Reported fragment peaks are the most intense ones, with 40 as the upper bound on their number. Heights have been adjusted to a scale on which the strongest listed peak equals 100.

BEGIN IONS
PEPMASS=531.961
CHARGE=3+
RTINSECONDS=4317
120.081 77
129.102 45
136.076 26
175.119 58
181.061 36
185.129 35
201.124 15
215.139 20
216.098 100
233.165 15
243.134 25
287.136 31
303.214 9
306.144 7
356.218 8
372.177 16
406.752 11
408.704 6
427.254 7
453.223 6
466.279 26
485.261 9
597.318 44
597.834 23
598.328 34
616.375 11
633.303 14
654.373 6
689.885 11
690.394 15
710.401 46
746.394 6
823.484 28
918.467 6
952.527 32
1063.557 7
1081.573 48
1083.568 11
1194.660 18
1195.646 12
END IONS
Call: SQALIEELLMYKR (0.99)
Mods: none; Backbone bonds with an ion: 11 of 12; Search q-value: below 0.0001; Protein's organism: Mus musculus; Precursor neutral mass: 1592.861 Da; Stretches of unproven order: S1-Q2
Ions assigned: imm. Y at 136.08, y1 at 175.12, int AL at 185.13, int IE-CO at 215.14, b2 at 216.10, int IE at 243.13, b3 at 287.14, y2 at 303.21, int LIE at 356.22, int IEE at 372.18, int ALIE at 427.25, y3 at 466.28, int LIEE at 485.26, y4 at 597.32, y9 2+ at 597.83, y10 2+ at 654.37, y11 2+ at 689.89, y5 at 710.40, y6 at 823.48, y7 at 952.53, y8-H2O at 1063.56, y8 at 1081.57, y9 at 1194.66

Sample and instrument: The sample originates from Mus musculus. Digestion: trypsin. Instrument: Q Exactive HF-X (fragmentation by HCD).